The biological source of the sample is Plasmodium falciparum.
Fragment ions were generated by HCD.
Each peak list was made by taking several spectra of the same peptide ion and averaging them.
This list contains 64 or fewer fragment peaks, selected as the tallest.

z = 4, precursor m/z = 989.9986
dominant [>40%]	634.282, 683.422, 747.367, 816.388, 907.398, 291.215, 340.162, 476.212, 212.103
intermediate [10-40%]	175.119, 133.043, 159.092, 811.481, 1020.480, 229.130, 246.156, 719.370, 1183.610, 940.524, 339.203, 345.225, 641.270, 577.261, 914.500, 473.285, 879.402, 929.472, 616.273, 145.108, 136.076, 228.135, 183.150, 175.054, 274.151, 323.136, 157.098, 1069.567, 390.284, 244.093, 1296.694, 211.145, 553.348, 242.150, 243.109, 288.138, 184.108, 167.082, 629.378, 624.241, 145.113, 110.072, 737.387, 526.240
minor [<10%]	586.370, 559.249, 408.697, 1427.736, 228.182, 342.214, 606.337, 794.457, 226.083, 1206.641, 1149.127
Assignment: (+144.10)-ESDTGLC(+57.02)LPNQWDLQLDK(+144.10)QMLNEEQPLQVAR 0.98
Mods: an iTRAQ 4-plex tag on the N-terminus, carbamidomethylation on C7 and an iTRAQ 4-plex tag on K18
Elemental formula: C164[13C]6H274N46[15N]2O56S2
Explained peaks:
* 175.119 = y1 +R
* 246.156 = y2 +A
* 345.225 = y3 +V
* 473.285 = y4 +Q
* 586.370 = y5 +L
* 683.422 = y6 +P
* 342.214 = y6^2
* 811.481 = y7 +Q
* 940.524 = y8 +E
* 1069.567 = y9 +E
* 1183.610 = y10 +N
* 1296.694 = y11 +L
* 1427.736 = y12 +M
* 914.500 = y14^2 +K(+144.10)Q
* 1149.127 = y18^2
* 1206.641 = y19^2 +D
* 274.151 = b1 +(+144.10)-E
* 476.212 = b3 +SD
* 577.261 = b4 +T
* 634.282 = b5 +G
* 747.367 = b6 +L
* 907.398 = b7 +C(+57.02)
* 1020.480 = b8 +L
* 229.130 = y2-NH3
* 794.457 = y7-NH3
* 559.249 = b4-H2O
* 616.273 = b5-H2O
* 719.370 = a6
* 879.402 = a7
* 183.150 = internal LP-CO
* 184.108 = internal PN-CO
* 211.145 = internal LP
* 212.103 = internal PN
* 226.083 = internal NE-H2O
* 228.135 = internal LN
* 242.150 = internal LQ
* 243.109 = internal NQ
* 244.093 = internal NE
* 339.203 = internal QPL
* 340.162 = internal PNQ
* 526.240 = internal PNQW
* 629.378 = internal QLDK(+144.10)
* 641.270 = internal PNQWD
* 133.043 = imm. C(cam)
* 159.092 = imm. W
* 145.108 = tag ion